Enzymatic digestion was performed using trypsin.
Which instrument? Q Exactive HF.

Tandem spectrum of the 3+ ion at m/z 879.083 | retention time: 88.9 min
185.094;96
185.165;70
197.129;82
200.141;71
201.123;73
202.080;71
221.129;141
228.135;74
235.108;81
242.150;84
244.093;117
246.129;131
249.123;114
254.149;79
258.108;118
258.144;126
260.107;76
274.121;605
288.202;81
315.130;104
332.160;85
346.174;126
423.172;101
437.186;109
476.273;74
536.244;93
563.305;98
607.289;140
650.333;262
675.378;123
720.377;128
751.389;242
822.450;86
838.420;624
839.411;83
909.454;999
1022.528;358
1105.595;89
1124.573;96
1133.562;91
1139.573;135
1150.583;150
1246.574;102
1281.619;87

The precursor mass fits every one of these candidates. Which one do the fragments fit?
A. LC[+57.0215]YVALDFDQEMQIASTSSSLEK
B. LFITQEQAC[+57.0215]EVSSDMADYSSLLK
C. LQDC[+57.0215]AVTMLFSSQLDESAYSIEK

Candidate A, LC[+57.0215]YVALDFDQEMQIASTSSSLEK. The matched b and y ions number 14 for A, 0 for B and 2 for C.

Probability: 99%
Matched peaks:
201.123 → SL internal
242.150 → QI internal
244.093 → DQ internal
246.129 → a2
258.108 → QE internal
258.144 → y2-H2O
260.107 → MQ internal
274.121 → b2
423.172 → C[+57.0215]YV internal
437.186 → b3
476.273 → y4
536.244 → b4
563.305 → y5
607.289 → b5
650.333 → y6
720.377 → b6
751.389 → y7
838.420 → y8
909.454 → y9
1022.528 → y10
1133.562 → y11-NH3
1150.583 → y11
1281.619 → y12